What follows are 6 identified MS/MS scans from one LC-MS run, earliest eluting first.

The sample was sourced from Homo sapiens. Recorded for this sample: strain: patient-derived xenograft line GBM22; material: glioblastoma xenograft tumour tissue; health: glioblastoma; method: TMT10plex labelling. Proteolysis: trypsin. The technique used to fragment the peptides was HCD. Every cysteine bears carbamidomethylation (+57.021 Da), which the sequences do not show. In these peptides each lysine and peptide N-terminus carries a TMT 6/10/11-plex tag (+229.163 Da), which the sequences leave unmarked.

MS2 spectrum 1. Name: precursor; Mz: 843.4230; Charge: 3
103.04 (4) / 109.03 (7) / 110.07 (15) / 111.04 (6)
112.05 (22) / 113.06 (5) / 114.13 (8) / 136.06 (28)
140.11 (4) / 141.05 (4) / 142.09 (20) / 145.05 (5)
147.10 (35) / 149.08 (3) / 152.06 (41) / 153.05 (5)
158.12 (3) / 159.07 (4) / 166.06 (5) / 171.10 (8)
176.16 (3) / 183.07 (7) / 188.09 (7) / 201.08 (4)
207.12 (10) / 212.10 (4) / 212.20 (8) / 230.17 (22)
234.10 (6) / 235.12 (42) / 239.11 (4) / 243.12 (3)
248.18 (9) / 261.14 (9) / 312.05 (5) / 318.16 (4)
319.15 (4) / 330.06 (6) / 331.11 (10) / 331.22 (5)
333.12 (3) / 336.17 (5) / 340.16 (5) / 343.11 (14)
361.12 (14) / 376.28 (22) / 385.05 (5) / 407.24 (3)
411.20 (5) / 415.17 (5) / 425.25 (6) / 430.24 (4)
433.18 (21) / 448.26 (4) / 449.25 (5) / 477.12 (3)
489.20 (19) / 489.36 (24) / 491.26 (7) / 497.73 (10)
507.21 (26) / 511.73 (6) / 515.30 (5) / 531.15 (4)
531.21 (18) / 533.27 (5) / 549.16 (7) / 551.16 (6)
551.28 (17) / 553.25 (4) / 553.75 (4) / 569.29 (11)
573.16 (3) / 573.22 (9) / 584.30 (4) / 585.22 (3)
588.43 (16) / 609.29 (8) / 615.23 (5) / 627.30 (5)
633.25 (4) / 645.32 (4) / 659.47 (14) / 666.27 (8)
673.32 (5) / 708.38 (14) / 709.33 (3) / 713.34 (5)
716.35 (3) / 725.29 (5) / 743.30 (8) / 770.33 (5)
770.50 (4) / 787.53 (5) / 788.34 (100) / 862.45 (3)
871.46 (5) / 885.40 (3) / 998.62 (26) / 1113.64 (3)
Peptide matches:
1) TY[+79.9663]VDPHTYEDPNQAVLK: 99%
Modifications: phosphorylation on Y2
Theoretical neutral mass: 2527.2402 Da
Matched intensity: 32%
Residues the ladder does not order: Y2-V3, T7-E9, P11-N12
Annotated peaks: Imm-H at 110.07 | whole tag at 230.17 | internal-PHT-18 at 318.16 | b1 at 331.22 | internal-PHT at 336.17 | internal-PNQ at 340.16 | y1 at 376.28 | internal-PNQA at 411.20 | y2 at 489.36 | b6^2+ at 511.73 | b7-18^2+ at 553.25 | b7-18^2+ isotope at 553.75 | y3 at 588.43 | a3 at 645.32 | y4 at 659.47 | b3 at 673.32 | internal-PHTYED at 743.30 | b4-18 at 770.33 | y5-17 at 770.50 | y5 at 787.53 | b4 at 788.34 | y13-17^2+ at 862.45 | b5 at 885.40 | y7 at 998.62 | y8 at 1113.64

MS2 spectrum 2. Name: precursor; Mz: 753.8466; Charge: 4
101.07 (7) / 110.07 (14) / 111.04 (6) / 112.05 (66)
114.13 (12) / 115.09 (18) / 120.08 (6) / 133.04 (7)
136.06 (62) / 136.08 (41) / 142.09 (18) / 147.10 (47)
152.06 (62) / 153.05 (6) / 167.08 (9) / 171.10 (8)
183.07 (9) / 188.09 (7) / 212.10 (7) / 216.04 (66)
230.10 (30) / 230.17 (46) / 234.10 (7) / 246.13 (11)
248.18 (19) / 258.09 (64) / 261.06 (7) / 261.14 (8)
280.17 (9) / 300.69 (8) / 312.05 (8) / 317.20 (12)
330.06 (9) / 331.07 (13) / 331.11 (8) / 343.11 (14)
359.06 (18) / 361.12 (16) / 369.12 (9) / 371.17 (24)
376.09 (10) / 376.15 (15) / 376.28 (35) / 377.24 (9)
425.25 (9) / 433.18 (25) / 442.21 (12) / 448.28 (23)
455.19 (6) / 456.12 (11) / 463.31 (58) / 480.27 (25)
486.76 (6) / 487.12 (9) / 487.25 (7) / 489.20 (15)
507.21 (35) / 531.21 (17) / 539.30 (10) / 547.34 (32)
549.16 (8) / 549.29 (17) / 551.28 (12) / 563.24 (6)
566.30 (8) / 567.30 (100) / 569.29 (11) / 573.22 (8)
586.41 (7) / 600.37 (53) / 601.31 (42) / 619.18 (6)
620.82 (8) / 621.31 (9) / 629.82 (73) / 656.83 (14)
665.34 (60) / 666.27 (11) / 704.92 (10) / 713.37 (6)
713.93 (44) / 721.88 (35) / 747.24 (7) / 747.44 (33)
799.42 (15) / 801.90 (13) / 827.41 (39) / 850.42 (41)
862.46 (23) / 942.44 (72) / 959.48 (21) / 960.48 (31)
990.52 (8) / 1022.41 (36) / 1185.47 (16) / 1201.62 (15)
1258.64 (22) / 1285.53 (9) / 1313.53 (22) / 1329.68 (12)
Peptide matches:
1) SYSPYDY[+79.9663]QPCLAGPNQDFHSK: 85%
2) SYSPY[+79.9663]DYQPCLAGPNQDFHSK: 10%
The doubt is over which residue is modified.
Modifications: phosphorylation on Y7
Theoretical neutral mass: 3011.3567 Da
Matched intensity: 61%
Residues the ladder does not order: P4-Y5, P14-N15
Annotated peaks (first sequence): Imm-Q at 101.07 | Imm-H at 110.07 | Imm-F at 120.08 | Imm-C(cam) at 133.04 | Imm-Y at 136.08 | internal-PN at 212.10 | Imm-Y(ph) at 216.04 | internal-PC-28 at 230.10 | whole tag at 230.17 | internal-PC at 258.09 | y3^2+ at 300.69 | b1 at 317.20 | internal-DY[+79.9663]-28 at 331.07 | internal-DY[+79.9663] at 359.06 | internal-PCL at 371.17 | internal-PYD at 376.15 | y1 at 376.28 | internal-PCLA at 442.21 | internal-PNQD at 455.19 | y2 at 463.31 | b2 at 480.27 | y6-18^2+ at 486.76 | internal-DY[+79.9663]Q at 487.12 | y6-17^2+ at 487.25 | a3 at 539.30 | b3-18 at 549.29 | b3 at 567.30 | y3 at 600.37 | y8^2+ at 601.31 | internal-PYDY[+79.9663] at 619.18 | y9-18^2+ at 620.82 | y9-17^2+ at 621.31 | y9^2+ at 629.82 | y10-17^2+ at 656.83 | y10^2+ at 665.34 | y11-17^2+ at 713.37 | y11^2+ at 721.88 | internal-PYDY[+79.9663]Q at 747.24 | y4 at 747.44 | a5 at 799.42 | y12^2+ at 801.90 | b5 at 827.41 | y13^2+ at 850.42 | y5 at 862.46 | b6 at 942.44 | y6 at 990.52 | b7 at 1185.47 | y8 at 1201.62 | y9 at 1258.64 | a8 at 1285.53 | b8 at 1313.53 | y10 at 1329.68

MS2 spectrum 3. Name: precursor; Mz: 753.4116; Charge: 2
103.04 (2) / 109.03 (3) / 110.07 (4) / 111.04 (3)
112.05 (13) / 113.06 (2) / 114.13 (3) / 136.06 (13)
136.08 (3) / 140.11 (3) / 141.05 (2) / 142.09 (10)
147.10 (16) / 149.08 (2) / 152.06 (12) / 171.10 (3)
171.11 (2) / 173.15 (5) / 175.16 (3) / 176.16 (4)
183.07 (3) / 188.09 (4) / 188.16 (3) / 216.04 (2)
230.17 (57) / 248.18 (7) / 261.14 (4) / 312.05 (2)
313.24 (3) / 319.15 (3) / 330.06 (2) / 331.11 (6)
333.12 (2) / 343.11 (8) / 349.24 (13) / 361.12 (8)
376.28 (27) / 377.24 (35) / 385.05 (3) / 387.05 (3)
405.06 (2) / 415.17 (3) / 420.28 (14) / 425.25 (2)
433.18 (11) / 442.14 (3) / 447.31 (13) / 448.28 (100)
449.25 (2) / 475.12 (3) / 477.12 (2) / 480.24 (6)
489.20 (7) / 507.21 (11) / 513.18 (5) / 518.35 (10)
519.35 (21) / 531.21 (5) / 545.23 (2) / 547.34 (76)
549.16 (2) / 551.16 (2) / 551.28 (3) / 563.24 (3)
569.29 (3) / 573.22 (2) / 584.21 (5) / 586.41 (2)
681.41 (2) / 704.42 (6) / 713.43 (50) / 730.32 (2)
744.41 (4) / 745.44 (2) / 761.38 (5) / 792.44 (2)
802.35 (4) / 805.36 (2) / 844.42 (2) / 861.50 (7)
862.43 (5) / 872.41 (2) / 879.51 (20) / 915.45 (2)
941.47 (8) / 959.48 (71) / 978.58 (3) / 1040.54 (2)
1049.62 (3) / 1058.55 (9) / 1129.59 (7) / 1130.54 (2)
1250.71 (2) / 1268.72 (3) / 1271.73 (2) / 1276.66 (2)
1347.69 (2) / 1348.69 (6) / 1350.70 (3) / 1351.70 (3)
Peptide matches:
1) FAVPTY[+79.9663]AAK: 99%
Modifications: phosphorylation on Y6
Theoretical neutral mass: 1504.8097 Da
Matched intensity: 59%
Residues the ladder does not order: none
Annotated peaks: Imm-Y at 136.08 | internal-AV at 171.11 | Imm-Y(ph) at 216.04 | whole tag at 230.17 | a1 at 349.24 | y1 at 376.28 | b1 at 377.24 | a2 at 420.28 | internal-PTY[+79.9663] at 442.14 | y2 at 447.31 | b2 at 448.28 | y6^2+ at 480.24 | internal-PTY[+79.9663]A at 513.18 | y3 at 518.35 | a3 at 519.35 | b3 at 547.34 | internal-PTY[+79.9663]AA at 584.21 | precursor-98^2+ at 704.42 | precursor-18^2+ at 744.41 | b5 at 745.44 | y4 at 761.38 | y5-18 at 844.42 | y5 at 862.43 | y6-18 at 941.47 | y6 at 959.48 | y7-18 at 1040.54 | y7 at 1058.55 | y8 at 1129.59 | b8 at 1130.54

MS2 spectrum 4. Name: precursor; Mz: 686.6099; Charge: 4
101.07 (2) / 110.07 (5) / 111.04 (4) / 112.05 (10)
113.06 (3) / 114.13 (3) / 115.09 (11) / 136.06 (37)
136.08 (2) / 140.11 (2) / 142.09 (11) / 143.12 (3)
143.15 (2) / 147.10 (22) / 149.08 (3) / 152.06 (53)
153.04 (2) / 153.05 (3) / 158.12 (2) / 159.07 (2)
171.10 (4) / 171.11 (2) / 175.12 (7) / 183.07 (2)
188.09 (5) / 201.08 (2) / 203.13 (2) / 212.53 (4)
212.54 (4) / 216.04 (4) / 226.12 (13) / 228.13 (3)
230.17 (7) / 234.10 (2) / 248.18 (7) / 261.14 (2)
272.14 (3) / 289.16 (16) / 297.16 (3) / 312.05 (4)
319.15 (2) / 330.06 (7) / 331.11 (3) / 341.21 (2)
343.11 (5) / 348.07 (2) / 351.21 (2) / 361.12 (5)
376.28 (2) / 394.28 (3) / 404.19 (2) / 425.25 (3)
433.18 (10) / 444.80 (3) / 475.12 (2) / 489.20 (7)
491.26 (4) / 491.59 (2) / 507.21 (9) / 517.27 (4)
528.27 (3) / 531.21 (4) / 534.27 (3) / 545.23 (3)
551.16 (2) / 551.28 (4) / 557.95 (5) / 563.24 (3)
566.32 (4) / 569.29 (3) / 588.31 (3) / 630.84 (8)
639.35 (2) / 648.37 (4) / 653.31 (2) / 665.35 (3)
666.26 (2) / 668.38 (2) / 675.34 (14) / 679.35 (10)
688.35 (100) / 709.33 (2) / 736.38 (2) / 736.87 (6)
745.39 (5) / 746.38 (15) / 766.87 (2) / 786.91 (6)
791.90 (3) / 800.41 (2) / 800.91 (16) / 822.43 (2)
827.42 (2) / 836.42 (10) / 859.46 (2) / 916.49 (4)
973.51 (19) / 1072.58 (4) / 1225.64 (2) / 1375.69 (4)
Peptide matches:
1) KTVTY[+79.9663]EDPQAVGGLASALDNR: 99%
Modifications: phosphorylation on Y5
Theoretical neutral mass: 2742.3995 Da
Matched intensity: 47%
Residues the ladder does not order: K1-V3
Annotated peaks: Imm-Q at 101.07 | Imm-Y at 136.08 | internal-AV-28 at 143.12 | internal-AV at 171.11 | y1 at 175.12 | Imm-Y(ph) at 216.04 | internal-PQ at 226.12 | internal-AVG at 228.13 | whole tag at 230.17 | y2-17 at 272.14 | y2 at 289.16 | internal-PQA at 297.16 | b3^2+ at 394.28 | y3 at 404.19 | b4^2+ at 444.80 | y4 at 517.27 | b5^2+ at 566.32 | y5 at 588.31 | b6^2+ at 630.84 | y6 at 675.34 | b7-18^2+ at 679.35 | b7^2+ at 688.35 | b8^2+ at 736.87 | y7 at 746.38 | b9-18^2+ at 791.90 | b9^2+ at 800.91 | b10-18^2+ at 827.42 | b10^2+ at 836.42 | y8 at 859.46 | y9 at 916.49 | y10 at 973.51 | y11 at 1072.58 | b7 at 1375.69

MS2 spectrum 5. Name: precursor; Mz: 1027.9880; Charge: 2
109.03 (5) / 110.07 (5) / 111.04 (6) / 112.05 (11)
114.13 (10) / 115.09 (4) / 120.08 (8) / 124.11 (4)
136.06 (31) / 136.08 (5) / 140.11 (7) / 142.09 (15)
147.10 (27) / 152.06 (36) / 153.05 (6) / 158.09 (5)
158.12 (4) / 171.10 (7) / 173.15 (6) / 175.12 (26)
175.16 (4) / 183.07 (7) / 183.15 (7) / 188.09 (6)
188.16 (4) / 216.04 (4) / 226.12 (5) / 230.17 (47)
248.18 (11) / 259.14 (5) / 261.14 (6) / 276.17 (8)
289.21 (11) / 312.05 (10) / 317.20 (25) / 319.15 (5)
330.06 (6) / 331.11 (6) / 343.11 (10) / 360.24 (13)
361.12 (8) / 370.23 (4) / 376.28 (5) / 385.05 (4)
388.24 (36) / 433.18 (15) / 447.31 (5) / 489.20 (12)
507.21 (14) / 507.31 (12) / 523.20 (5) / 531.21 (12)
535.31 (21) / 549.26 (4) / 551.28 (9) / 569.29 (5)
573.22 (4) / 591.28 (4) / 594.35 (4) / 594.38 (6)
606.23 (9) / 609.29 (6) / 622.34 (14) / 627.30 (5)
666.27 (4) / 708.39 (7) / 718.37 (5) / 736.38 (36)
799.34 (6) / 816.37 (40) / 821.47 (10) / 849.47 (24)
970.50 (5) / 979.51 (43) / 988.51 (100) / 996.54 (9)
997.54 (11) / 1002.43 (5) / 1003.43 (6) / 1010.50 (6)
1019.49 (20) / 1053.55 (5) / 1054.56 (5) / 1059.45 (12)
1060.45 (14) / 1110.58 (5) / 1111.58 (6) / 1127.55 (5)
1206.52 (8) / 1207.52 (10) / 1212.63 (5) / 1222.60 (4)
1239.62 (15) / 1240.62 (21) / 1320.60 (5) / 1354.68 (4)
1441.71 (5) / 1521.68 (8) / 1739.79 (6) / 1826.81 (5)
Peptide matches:
1) SAFSNLFGGEPLSY[+79.9663]TR: 90%
Modifications: phosphorylation on Y14
Theoretical neutral mass: 2053.9713 Da
Matched intensity: 49%
Residues the ladder does not order: P11-L12, S13-Y14
Annotated peaks: Imm-F at 120.08 | Imm-Y at 136.08 | y1-17 at 158.09 | y1 at 175.12 | Imm-Y(ph) at 216.04 | whole tag at 230.17 | y2-17 at 259.14 | y2 at 276.17 | a1 at 289.21 | b1 at 317.20 | a2 at 360.24 | b2-18 at 370.23 | b2 at 388.24 | a3 at 507.31 | b3 at 535.31 | a4 at 594.35 | y4 at 606.23 | b4 at 622.34 | a5 at 708.39 | b5-18 at 718.37 | b5 at 736.38 | y6-17 at 799.34 | y6 at 816.37 | a6 at 821.47 | b6 at 849.47 | b7-17 at 979.51 | b7 at 996.54 | y8 at 1002.43 | y8 isotope at 1003.43 | b8 at 1053.55 | b8 isotope at 1054.56 | y9 at 1059.45 | y9 isotope at 1060.45 | b9 at 1110.58 | b9 isotope at 1111.58 | y10 at 1206.52 | y10 isotope at 1207.52 | b10-17 at 1222.60 | b10 at 1239.62 | b10 isotope at 1240.62

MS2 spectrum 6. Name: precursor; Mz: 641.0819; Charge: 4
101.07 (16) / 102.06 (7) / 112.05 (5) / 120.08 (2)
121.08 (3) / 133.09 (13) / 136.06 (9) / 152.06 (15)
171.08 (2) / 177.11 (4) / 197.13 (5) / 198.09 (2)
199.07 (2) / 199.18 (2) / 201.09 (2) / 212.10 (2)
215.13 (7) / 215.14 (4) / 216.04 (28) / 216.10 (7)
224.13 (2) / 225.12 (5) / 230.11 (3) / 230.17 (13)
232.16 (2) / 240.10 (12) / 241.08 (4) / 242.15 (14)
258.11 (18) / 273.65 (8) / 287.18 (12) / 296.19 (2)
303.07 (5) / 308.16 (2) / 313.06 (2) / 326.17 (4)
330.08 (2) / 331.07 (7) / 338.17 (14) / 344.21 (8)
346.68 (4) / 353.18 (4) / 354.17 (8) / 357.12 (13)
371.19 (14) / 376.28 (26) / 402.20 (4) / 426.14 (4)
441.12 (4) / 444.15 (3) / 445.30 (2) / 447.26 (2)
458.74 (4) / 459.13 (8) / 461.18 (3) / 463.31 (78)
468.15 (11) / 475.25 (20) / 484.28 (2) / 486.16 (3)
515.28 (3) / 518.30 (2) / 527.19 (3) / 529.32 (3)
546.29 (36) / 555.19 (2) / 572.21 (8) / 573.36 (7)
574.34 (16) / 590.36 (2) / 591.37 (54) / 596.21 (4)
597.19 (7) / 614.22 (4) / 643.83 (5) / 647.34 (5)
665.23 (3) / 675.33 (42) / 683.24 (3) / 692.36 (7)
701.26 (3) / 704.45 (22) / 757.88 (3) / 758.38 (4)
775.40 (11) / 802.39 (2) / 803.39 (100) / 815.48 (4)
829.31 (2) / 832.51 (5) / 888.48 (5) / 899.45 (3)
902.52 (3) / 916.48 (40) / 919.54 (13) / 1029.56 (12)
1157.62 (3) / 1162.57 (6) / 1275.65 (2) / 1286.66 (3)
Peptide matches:
1) NMAEQIIQEIY[+79.9663]SQIQSK: 99%
Modifications: phosphorylation on Y11
Theoretical neutral mass: 2560.3014 Da
Matched intensity: 80%
Residues the ladder does not order: none
Annotated peaks: Imm-Q at 101.07 | Imm-E at 102.06 | internal-SQ-18 at 198.09 | internal-AE at 201.09 | Imm-Y(ph) at 216.04 | internal-SQ at 216.10 | internal-EQ-28 at 230.11 | whole tag at 230.17 | y2^2+ at 232.16 | internal-EQ-18 at 240.10 | internal-QI at 242.15 | internal-EQ at 258.11 | y3-18^2+ at 287.18 | y3^2+ at 296.19 | internal-Y[+79.9663]S-28 at 303.07 | internal-Y[+79.9663]S-18 at 313.06 | internal-Y[+79.9663]S at 331.07 | b1 at 344.21 | internal-EQI-18 at 353.18 | internal-IY[+79.9663] at 357.12 | internal-EQI at 371.19 | y1 at 376.28 | internal-IY[+79.9663]S-18 at 426.14 | internal-Y[+79.9663]SQ-18 at 441.12 | internal-IY[+79.9663]S at 444.15 | y2-18 at 445.30 | a2 at 447.26 | internal-Y[+79.9663]SQ at 459.13 | y2 at 463.31 | internal-EIY[+79.9663]-18 at 468.15 | b2 at 475.25 | internal-EQII at 484.28 | internal-EIY[+79.9663] at 486.16 | a3 at 518.30 | b3 at 546.29 | internal-IY[+79.9663]SQ at 572.21 | y3-18 at 573.36 | y3-17 at 574.34 | y3 at 591.37 | internal-QEIY[+79.9663] at 614.22 | a4 at 647.34 | b4 at 675.33 | y4 at 704.45 | y10-18^2+ at 757.88 | y10-18^2+ isotope at 758.38 | a5 at 775.40 | b5 at 803.39 | y5-17 at 815.48 | y5 at 832.51 | a6 at 888.48 | b6-17 at 899.45 | y6-17 at 902.52 | b6 at 916.48 | y6 at 919.54 | b7 at 1029.56 | b8 at 1157.62 | y7 at 1162.57 | y8 at 1275.65 | b9 at 1286.66